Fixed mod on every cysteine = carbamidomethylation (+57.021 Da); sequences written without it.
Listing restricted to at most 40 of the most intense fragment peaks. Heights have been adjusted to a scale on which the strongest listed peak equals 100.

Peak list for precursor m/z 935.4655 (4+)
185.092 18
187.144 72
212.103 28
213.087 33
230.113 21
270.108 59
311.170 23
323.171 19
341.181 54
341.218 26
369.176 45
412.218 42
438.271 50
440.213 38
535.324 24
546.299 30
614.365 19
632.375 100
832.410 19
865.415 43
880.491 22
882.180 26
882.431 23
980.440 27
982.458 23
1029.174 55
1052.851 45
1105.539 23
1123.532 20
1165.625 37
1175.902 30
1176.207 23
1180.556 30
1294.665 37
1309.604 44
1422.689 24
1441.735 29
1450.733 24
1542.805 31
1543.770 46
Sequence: TLPDGVAPTGEVVTRPADGAQFHIESLDGFDSAAAAR
How sure: good
Formula: C162H252N46O56 | Calculated mass: 3737.8285 Da | Share of listed intensity explained: 38% | Bonds covered: 9 of 36 | Measured neutral mass: 3737.833 Da
Peak identities: 187.144 = a2, 270.108 = int PDG, 369.176 = int PDGV, 440.213 = int PDGVA, 546.299 = y6, 865.415 = y9, 980.440 = y10, 1029.174 = y30³⁺, 1052.851 = y31³⁺, 1123.532 = y22²⁺, 1180.556 = y12, 1309.604 = y13, 1422.689 = y14
Another precursor seems to contribute: GATVTFEGDITFPPPPPK/2 at m/z 935.98, with 230.113 = b3, 341.218 = y3, 438.271 = y4, 535.324 = y5, 632.375 = y6, 880.491 = y8, 1165.625 = y11, 1294.665 = y12, 1441.735 = y13

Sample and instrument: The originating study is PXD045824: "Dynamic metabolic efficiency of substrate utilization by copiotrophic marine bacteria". Organisms in this study: Alteromonas macleodii and Ruegeria pomeroyi DSS-3. Experimental condition: strain: DSS-3; material: cells; medium: acetate. Protease for the digest: trypsin. Mass spectrometer used: Orbitrap Fusion.